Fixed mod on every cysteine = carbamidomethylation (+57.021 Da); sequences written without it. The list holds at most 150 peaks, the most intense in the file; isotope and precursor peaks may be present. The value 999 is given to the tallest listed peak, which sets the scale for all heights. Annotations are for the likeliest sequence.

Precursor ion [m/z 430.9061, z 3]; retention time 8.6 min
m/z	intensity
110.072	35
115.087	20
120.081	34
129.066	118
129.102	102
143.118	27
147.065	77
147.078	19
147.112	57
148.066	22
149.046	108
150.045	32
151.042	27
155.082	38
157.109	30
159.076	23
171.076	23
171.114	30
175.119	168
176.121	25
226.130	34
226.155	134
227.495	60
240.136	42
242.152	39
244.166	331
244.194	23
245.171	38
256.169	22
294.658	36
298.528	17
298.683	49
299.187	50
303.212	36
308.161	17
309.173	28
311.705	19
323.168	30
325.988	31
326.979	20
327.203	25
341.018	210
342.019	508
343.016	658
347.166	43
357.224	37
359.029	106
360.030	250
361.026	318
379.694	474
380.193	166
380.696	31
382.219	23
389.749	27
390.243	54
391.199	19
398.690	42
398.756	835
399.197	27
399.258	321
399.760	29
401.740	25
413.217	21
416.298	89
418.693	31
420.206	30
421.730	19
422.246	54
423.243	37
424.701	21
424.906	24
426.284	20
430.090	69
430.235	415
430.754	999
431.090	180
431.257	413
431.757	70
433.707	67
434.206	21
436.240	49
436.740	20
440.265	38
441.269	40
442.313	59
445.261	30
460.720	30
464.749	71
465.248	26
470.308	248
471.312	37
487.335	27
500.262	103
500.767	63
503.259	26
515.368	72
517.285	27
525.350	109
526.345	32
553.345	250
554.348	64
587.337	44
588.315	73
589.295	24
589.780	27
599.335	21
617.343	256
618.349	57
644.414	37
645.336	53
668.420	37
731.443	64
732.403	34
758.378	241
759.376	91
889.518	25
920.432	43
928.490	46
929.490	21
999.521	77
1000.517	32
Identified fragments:
y1+: 175.119
y3+: 416.298
y4+: 515.368
y6+: 731.443
b2-H2O+: 240.136
y5+: 644.414
y6-H2O++: 357.224
y2+: 303.212
y1-H2O+: 157.109
y8++: 445.261
y10++: 517.285
y7++: 401.740
y8+: 889.518
y1+ isotope: 176.121
parent-H2O+++: 424.906
Best hit: EKGSSASEVLKR (probable)
PTMs: none
Elemental formula: C53H95N17O20
Precursor mass error: +2.0 ppm
Intensity explained: 6%
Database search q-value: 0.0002
Protein: Solute carrier family 25 member 3 (SLC25A3, P12234)
Organism: Bos taurus
Precursor neutral mass: 1289.696 Da
Order not shown by the fragments: E1-K2, G3-S4

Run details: Sampled organism(s): Bos taurus. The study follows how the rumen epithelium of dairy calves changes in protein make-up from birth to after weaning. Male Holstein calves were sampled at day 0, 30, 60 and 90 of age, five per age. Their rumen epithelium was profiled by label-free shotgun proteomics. Experimental condition: strain: Holstein; material: rumen epithelium. Cleavage enzyme: trypsin. Spectra were recorded on Q Exactive HF using HCD fragmentation.